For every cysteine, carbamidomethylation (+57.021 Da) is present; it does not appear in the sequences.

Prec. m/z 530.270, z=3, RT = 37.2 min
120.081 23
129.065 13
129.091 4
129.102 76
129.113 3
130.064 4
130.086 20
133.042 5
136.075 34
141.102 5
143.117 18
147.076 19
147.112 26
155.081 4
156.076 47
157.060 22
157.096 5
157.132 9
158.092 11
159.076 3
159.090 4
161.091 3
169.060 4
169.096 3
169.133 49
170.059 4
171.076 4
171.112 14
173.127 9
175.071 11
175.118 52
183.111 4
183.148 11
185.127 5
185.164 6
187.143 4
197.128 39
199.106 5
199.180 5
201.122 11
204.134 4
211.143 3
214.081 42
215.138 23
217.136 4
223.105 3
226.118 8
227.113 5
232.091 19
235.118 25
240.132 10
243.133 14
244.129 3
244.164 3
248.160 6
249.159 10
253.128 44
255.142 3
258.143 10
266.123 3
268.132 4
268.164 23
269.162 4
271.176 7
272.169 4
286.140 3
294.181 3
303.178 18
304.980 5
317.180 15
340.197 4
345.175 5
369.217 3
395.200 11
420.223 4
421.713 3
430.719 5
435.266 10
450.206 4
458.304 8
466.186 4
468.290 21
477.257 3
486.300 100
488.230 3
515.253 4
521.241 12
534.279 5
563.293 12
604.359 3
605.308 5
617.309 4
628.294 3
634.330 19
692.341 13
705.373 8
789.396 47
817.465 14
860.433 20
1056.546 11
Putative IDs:
- SSGLSTPVAPSAGHLAH	99%
Mods: none | Elemental formula: C68H109N21O23 | Calculated mass: 1587.8005 Da | Bond coverage: 13 of 16 | Protein's organism: Mus musculus | Precursor neutral mass: 1587.788 Da | Peptide ends: one end was not made by the enzyme | Stretches of unproven order: S5-T6, P7-V8
Identified fragments: a2 (147.076); y1 (156.076); b2-H2O (157.060); b2 (175.071); b3-H2O (214.081); y2 (227.113); b3 (232.091); SGL-H2O internal (240.132); SGL internal (258.143); AGH internal (266.123); PVA internal (268.164); STP internal (286.140); a4 (317.180); y3 (340.197); b4 (345.175); y8 2+ (395.200); y9-H2O 2+ (421.713); y9 2+ (430.719); PSAGH internal (450.206); y4 (477.257); y5 (534.279); PSAGHL internal (563.293); y6 (605.308); y7 (692.341); y8 (789.396); y9 (860.433); y11 (1056.546)

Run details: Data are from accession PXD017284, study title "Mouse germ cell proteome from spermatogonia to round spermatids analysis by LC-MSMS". Sample species: Mus musculus. Recorded for this sample: material: male germ cells; fraction: fraction 2. Proteolytic enzyme: trypsin. Fragment spectra were generated by HCD and measured on Q Exactive HF.